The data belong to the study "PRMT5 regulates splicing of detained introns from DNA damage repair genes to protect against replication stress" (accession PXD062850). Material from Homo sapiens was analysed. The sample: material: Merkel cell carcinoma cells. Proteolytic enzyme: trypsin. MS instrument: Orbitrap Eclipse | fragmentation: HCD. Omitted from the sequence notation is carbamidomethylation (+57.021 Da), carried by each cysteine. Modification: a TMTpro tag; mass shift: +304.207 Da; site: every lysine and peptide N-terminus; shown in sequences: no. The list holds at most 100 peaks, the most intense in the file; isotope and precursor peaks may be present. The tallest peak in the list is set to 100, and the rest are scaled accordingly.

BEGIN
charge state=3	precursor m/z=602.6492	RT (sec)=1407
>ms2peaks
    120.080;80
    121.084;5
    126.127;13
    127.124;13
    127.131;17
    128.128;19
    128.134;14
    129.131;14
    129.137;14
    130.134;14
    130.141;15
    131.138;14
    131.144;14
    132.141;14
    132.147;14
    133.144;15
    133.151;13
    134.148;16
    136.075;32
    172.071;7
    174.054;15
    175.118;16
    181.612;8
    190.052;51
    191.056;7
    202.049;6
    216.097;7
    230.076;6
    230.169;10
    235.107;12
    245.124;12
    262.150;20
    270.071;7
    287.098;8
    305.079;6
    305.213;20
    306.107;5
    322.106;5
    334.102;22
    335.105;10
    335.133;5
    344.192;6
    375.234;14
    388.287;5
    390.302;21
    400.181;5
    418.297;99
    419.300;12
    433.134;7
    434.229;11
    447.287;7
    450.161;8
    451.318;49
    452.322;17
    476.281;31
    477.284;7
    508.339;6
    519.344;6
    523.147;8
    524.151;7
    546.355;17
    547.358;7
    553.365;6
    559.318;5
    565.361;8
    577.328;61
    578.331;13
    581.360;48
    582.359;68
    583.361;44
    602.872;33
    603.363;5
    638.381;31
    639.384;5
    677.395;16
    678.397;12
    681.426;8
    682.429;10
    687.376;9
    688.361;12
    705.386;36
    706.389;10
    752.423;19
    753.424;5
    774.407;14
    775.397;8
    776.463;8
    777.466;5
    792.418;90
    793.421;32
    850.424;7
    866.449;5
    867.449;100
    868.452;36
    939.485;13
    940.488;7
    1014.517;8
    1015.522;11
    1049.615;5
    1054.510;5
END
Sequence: LYGNDFSQTTISR (99%)
PTMs: only the fixed ones
Calculated mass: 1804.9280 Da
Precursor mass error: -1.2 ppm
Intensity explained: 70%
Bonds covered: 12 of 12
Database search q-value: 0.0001
Residues the ladder does not order: none
Fragment ions: 120.080 (imm F); 121.084 (imm F isotope); 126.127 (reporter ion); 127.124 (reporter ion); 127.131 (reporter ion); 128.128 (reporter ion); 128.134 (reporter ion); 129.131 (reporter ion); 129.137 (reporter ion); 130.134 (reporter ion); 130.141 (reporter ion); 131.138 (reporter ion); 131.144 (reporter ion); 132.141 (reporter ion); 132.147 (reporter ion); 133.144 (reporter ion); 133.151 (reporter ion); 134.148 (reporter ion); 136.075 (imm Y); 172.071 (int(GN)); 175.118 (y(1)+); 216.097 (int(SQ)); 230.076 (int(ND)); 235.107 (int(FS)); 245.124 (y(2)-NH3+); 262.150 (y(2)+); 287.098 (int(GND)); 305.213 (cleaved tag); 335.133 (int(YGN)); 344.192 (y(6)-H2O++); 375.234 (y(3)+); 390.302 (a(1)+); 418.297 (b(1)+); 419.300 (b(1)+ isotope); 450.161 (int(YGND)); 476.281 (y(4)+); 477.284 (y(4)+ isotope); 553.365 (a(2)+); 559.318 (y(5)-H2O+); 577.328 (y(5)+); 578.331 (y(5)+ isotope); 581.360 (b(2)+); 638.381 (b(3)+); 639.384 (b(3)+ isotope); 687.376 (y(6)-H2O+); 688.361 (y(6)-NH3+); 705.386 (y(6)+); 706.389 (y(6)+ isotope); 752.423 (b(4)+); 753.424 (b(4)+ isotope); 774.407 (y(7)-H2O+); 775.397 (y(7)-NH3+); 792.418 (y(7)+); 793.421 (y(7)+ isotope); 850.424 (b(5)-NH3+); 867.449 (b(5)+); 868.452 (b(5)+ isotope); 939.485 (y(8)+); 940.488 (y(8)+ isotope); 1014.517 (b(6)+); 1054.510 (y(9)+)